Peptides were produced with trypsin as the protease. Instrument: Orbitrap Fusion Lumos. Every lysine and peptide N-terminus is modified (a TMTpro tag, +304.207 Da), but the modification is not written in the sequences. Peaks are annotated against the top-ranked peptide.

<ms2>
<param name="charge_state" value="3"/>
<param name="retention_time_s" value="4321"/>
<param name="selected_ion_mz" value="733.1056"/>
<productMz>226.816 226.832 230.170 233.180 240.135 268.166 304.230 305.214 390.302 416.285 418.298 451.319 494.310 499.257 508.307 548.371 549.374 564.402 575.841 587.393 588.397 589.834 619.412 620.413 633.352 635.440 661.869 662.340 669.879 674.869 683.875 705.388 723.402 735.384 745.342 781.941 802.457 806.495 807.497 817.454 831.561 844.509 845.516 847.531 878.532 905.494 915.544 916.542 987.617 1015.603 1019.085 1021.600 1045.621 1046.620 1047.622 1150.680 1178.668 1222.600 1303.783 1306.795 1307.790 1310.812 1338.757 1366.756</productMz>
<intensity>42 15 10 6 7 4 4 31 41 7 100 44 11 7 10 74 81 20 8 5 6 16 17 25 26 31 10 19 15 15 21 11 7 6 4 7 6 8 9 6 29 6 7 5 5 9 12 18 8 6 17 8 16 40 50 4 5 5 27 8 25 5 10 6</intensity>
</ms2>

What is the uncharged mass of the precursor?
From (m/z − 1.00728) × 3 we get 2196.295 Da.

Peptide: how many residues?
Number of residues: 15.

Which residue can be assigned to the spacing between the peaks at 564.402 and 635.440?
That is a gap of 71.038, so it matches alanine (A) (residue mass 71.037).

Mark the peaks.
y1 451.32
y2 564.40
y3 635.44
y5 831.56
y5++ 416.29
b6 916.54
b7 1015.60
b7++ 508.31
b8 1178.67
b8++ 589.83
b9++ 633.35
b10 1366.76
b10++ 683.88
b12++ 781.94
b13++ 817.45
b5-NH3 802.46
b10-H2O++ 674.87
b11-H2O++ 723.40
a10 1338.76
int(LGP) 268.17
intact tag 305.21

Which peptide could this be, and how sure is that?
RMGLGPVYSTPVALK
Assignment confidence: high
Could also be: nothing close

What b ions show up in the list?
b6, b7, b8, b9, b10, b12 and b13.

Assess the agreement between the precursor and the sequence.
The theoretical m/z is 733.1056, which gives an error of 0.0 ppm.

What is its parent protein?
Acetyl-CoA acyltransferase (Bd1835, Q6MM13), residues 324 to 338.